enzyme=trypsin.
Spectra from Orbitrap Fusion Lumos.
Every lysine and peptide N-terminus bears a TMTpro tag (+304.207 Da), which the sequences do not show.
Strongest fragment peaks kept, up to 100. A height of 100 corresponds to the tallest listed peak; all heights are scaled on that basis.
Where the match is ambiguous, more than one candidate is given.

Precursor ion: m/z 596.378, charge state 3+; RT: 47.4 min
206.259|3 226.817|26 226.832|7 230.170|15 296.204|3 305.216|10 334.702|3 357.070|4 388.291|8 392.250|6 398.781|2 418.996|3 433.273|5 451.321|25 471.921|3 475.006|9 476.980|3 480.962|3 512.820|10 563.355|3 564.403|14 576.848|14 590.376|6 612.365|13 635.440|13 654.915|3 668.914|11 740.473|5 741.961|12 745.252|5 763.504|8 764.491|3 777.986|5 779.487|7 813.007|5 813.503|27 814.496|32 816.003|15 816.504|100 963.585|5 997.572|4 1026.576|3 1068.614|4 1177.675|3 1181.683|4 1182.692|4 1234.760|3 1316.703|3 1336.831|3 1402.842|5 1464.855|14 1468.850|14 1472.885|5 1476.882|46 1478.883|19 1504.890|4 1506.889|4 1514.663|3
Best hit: SKAEQALK (0.99)
Modifications: only the fixed ones
Calculated monoisotopic mass: 1786.1134 Da
Explained intensity: 23%
Cleavages seen: 6 of 7
Measured neutral mass: 1786.112 Da
Order not shown by the fragments: A3-E4
Peak annotations:
m/z 451.321: y1
m/z 576.848: b5^2+
m/z 564.403: y2
m/z 612.365: b6^2+
m/z 635.440: y3
m/z 668.914: b7^2+
m/z 512.820: b4^2+
m/z 305.216: whole tag
m/z 763.504: y4
m/z 590.376: precursor-H2O^3+
m/z 392.250: b1
m/z 963.585: y6
m/z 1336.831: b7